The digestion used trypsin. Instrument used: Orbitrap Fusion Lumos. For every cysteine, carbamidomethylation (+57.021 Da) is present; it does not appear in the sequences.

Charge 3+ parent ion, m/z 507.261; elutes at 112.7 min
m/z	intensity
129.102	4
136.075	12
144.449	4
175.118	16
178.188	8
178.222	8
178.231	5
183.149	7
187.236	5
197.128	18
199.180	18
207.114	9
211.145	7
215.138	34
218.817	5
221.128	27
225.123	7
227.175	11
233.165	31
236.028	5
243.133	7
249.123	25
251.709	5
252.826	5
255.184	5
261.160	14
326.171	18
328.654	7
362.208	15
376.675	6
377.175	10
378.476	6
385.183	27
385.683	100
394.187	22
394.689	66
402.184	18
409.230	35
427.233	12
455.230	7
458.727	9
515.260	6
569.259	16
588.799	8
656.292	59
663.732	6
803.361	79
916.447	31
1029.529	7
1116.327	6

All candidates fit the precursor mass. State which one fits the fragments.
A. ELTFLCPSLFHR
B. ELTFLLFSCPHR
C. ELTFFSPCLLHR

B
Count the b and y ions that match: 7 for A, 12 for B and 5 for C.

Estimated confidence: 99%
Peaks accounted for: 175.12 (y1 +R), 409.23 (y3 +PH), 569.26 (y4 +C), 656.29 (y5 +S), 328.65 (y5 2+), 803.36 (y6 +F), 402.18 (y6 2+), 916.45 (y7 +L), 458.73 (y7 2+), 1029.53 (y8 +L), 588.80 (y9 2+ +F), 243.13 (b2 +EL), 225.12 (b2-H2O), 326.17 (b3-H2O), 215.14 (a2), 199.18 (int(LL-CO)), 221.13 (int(TF-CO)), 227.18 (int(LL)), 233.17 (int(FL-CO)), 249.12 (int(TF)), 261.16 (int(FL)), 362.21 (int(LTF))